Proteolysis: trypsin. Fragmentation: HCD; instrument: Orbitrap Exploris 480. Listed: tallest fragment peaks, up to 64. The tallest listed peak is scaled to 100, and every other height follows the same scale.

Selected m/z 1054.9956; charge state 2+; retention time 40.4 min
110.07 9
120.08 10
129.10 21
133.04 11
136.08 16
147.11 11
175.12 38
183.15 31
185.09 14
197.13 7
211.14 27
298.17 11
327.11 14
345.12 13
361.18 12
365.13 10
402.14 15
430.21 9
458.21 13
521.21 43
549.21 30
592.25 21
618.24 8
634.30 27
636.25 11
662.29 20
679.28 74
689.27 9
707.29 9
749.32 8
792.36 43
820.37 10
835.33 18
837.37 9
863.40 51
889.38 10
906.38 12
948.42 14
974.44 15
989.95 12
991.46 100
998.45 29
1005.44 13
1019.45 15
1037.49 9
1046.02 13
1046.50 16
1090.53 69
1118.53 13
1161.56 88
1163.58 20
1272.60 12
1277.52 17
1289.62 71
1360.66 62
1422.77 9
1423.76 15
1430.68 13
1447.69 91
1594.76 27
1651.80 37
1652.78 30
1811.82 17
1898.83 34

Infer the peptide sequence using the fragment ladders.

From precursor m/z 1054.9956 and charge 2+, the neutral mass comes to 2107.977 Da.

y series, read from the C-terminus, beginning at water plus a proton (19.018):
y1 175.12: +156.10 = R
y 361.18: +186.06 = a gap (could be W, or A + D, or E + G, in either order)
y 521.21: +160.03 = C(+57.02)
y 592.25: +71.04 = A
y 679.28: +87.03 = S
y 792.36: +113.08 = L/I
y 863.40: +71.04 = A
y 991.46: +128.06 = Q
y 1090.53: +99.07 = V
y 1161.56: +71.03 = A
y 1289.62: +128.06 = Q
y 1360.66: +71.04 = A
y 1447.69: +87.03 = S
y 1594.76: +147.07 = F
y 1651.80: +57.04 = G
y 1811.82: +160.02 = C(+57.02)
What remains between the final y ion and the whole peptide (MH+)? 297.16 = residues left unassigned

In the b series, reading runs from the N-terminus and begins at a proton (1.007):
b2 211.14: +210.13 = a gap (could be L/I + P, in either order)
b3 298.17: +87.03 = S
b4 458.21: +160.04 = C(+57.02)
b6 662.29: +204.08 = a gap (could be F + G, in either order)
b7 749.32: +87.03 = S
b8 820.37: +71.05 = A
b9 948.42: +128.05 = Q
b10 1019.45: +71.03 = A
b11 1118.53: +99.08 = V

That gives <210.13>SC[Carbamidomethyl]GFSAQAVQALSAC[Carbamidomethyl]<186.06>R; these steps do not settle the rest. I and L are not distinguished.

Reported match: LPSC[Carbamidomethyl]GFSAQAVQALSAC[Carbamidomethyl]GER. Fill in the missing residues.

210.13 Da is LP, whose residues add up to 210.137.
186.06 Da is GE, whose residues add up to 186.064.
Its calculated mass is 2107.978 Da, and the precursor gives 2107.977.

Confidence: very strong, 99%
Labelled peaks:
- immonium F, 120.08
- immonium C(cam), 133.04
- y1, 175.12
- a2, 183.15
- int(PS), 185.09
- b2, 211.14
- b3, 298.17
- y3, 361.18
- int(C[Carbamidomethyl]GF), 365.13
- int(PSC[Carbamidomethyl]G), 402.14
- a4, 430.21
- b4, 458.21
- y4, 521.21
- int(PSC[Carbamidomethyl]GF), 549.21
- y5, 592.25
- a6, 634.30
- int(PSC[Carbamidomethyl]GFS), 636.25
- b6, 662.29
- y6, 679.28
- b7, 749.32
- y7, 792.36
- b8, 820.37
- y8, 863.40
- b9, 948.42
- y9-17, 974.44
- y19-17(2+), 989.95
- y9, 991.46
- y19(2+), 998.45
- b10, 1019.45
- p-17(2+), 1046.50
- y10, 1090.53
- b11, 1118.53
- y11, 1161.56
- y12-17, 1272.60
- y12, 1289.62
- y13, 1360.66
- b14, 1430.68
- y14, 1447.69
- y15, 1594.76
- y16, 1651.80
- y17, 1811.82
- y18, 1898.83